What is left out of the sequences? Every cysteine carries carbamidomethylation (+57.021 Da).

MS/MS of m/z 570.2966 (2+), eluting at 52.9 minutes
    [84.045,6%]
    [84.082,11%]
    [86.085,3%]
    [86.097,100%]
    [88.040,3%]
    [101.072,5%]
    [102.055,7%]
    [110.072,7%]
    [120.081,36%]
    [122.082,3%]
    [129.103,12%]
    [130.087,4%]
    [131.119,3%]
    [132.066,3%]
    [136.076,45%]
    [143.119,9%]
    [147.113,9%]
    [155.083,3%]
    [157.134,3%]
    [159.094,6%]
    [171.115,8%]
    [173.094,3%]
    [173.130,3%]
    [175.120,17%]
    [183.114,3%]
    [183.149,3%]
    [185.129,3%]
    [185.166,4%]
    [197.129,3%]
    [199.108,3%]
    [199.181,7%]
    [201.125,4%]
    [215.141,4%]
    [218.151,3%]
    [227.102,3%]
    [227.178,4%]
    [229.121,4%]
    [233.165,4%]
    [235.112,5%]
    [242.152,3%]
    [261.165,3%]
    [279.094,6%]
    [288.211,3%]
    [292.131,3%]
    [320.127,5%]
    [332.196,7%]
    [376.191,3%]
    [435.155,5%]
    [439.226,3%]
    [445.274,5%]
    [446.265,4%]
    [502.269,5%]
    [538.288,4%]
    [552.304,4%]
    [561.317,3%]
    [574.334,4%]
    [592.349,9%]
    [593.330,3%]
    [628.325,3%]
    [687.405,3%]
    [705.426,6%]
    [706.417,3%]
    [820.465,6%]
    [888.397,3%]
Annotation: 84.082 -> immonium K-17, 86.097 -> immonium L/I, 88.040 -> immonium D, 120.081 -> immonium F, 129.103 -> y(1)-18, 130.087 -> y(1)-17, 136.076 -> immonium Y, 147.113 -> y(1), 201.125 -> y(2)-17, 218.151 -> y(2), 229.121 -> int. DI, 235.112 -> int. AY, 292.131 -> a(3), 320.127 -> b(3), 332.196 -> y(3), 376.191 -> int. DIF, 435.155 -> b(4), 445.274 -> y(4), 592.349 -> y(5), 705.426 -> y(6), 820.465 -> y(7)
Peptide matches:
- [Formyl]-GAYDIFLNAK, high, 85%
- other, very low, 15%
Mods: formylation on the N-terminus; Chemical formula: C53H78N12O16; Theoretical neutral mass: 1138.5659 Da; Mass error: +11.2 ppm; Explained intensity: 60%; Cleavages seen: 7 of 9; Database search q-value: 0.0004; Organism: Homo sapiens

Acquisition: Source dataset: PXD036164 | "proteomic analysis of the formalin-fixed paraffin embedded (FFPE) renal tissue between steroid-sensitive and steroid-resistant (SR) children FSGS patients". Origin (species): Homo sapiens. Recorded for this sample: material: kidney biopsy, formalin-fixed paraffin-embedded; clinical group: focal segmental glomerulosclerosis (children). Proteins were subjected to digestion with trypsin. Instrument = Q Exactive HF; fragmentation = HCD.